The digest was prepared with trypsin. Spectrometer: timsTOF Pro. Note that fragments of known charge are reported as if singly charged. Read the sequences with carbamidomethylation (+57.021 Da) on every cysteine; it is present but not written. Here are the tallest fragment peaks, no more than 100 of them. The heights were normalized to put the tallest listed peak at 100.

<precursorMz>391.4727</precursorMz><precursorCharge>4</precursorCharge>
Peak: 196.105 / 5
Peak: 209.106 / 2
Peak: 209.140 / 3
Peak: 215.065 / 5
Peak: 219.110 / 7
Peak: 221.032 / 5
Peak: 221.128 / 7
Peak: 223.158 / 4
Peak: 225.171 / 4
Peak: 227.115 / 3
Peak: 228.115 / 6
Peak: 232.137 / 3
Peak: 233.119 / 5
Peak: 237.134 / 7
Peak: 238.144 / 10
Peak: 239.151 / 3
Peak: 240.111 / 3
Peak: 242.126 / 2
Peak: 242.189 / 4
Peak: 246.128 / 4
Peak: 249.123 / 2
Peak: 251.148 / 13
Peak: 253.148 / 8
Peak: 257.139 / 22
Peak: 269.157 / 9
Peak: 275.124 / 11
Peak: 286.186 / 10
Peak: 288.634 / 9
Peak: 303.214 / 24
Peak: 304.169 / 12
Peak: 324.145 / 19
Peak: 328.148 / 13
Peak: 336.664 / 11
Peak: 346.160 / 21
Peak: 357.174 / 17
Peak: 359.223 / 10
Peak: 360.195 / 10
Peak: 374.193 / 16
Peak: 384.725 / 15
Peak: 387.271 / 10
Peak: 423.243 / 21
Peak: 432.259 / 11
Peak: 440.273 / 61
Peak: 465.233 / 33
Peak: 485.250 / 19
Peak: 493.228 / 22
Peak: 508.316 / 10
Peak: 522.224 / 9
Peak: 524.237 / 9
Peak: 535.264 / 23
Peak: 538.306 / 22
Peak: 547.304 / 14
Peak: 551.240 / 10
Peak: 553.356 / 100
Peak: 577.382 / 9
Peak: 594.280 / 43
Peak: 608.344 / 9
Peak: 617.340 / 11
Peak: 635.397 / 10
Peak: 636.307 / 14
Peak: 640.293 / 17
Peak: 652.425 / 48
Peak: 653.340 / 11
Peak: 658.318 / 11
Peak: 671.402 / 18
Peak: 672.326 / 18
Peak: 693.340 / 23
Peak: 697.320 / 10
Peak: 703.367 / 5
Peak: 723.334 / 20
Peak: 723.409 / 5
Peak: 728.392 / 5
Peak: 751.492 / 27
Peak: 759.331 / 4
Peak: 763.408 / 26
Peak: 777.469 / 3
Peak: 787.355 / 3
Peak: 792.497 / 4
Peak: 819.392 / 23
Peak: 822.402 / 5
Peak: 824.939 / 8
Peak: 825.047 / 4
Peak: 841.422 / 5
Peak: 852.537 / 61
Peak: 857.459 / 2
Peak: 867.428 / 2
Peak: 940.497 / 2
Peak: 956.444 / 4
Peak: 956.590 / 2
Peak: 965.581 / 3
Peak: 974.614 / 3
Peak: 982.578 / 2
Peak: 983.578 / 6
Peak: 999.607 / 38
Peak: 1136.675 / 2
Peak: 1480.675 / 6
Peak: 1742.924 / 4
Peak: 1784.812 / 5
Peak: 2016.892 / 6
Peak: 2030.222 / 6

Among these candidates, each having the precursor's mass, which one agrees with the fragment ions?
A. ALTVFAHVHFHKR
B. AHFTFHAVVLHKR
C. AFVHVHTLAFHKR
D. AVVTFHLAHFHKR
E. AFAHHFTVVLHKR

The answer is AFAHHFTVVLHKR, option E.

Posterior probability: 99%
Peak identities: 303.214 is y2, 440.273 is y3, 553.356 is y4, 652.425 is y5, 751.492 is y6, 852.537 is y7, 999.607 is y8, 1136.675 is y9, 219.110 is b2, 286.186 is y2-NH3, 423.243 is y3-NH3, 635.397 is y5-NH3, 982.578 is y8-NH3, 346.160 is int(AHH), 485.250 is int(HFTV), 493.228 is int(FAHH)